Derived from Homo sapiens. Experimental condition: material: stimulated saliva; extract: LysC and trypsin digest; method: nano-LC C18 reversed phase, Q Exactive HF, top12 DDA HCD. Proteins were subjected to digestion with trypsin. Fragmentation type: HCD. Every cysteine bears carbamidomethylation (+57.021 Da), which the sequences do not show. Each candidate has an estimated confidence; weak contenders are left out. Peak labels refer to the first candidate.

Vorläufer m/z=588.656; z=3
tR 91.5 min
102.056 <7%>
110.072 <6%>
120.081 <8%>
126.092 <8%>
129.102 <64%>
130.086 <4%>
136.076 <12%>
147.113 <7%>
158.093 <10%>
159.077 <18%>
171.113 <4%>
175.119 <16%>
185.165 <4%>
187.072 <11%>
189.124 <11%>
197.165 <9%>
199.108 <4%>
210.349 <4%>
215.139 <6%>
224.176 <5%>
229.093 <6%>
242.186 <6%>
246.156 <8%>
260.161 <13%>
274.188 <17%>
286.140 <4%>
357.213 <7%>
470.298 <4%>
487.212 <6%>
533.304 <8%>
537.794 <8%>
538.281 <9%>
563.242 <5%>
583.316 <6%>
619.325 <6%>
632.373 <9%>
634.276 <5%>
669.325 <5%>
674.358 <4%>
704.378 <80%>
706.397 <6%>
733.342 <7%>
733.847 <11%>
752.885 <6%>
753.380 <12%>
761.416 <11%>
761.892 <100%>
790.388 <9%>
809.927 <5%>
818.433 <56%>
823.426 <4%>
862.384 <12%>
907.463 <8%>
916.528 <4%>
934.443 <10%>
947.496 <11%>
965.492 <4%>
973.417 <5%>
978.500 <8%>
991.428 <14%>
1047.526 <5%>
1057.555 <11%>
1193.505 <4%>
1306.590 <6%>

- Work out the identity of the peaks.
  immonium F: 120.081
immonium Y: 136.076
y1-NH3: 158.093
internal SA: 159.077
internal GL: 171.113
y1: 175.119
b4-NH3²⁺: 199.108
b2-H2O: 224.176
b2: 242.186
internal LN[+0.9840]G: 286.140
b3: 357.213
y9²⁺: 537.794
y10²⁺: 619.325
y6: 674.358
y12²⁺: 704.378
y13-H2O²⁺: 752.885
y13-NH3²⁺: 753.380
y13²⁺: 761.892
y14-NH3²⁺: 809.927
y14²⁺: 818.433
y9-NH3: 1057.555

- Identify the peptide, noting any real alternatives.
  KLN[+0.9840]GLYPFRVNSAQR 99%

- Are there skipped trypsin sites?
  2, C-terminal to K1 and R9.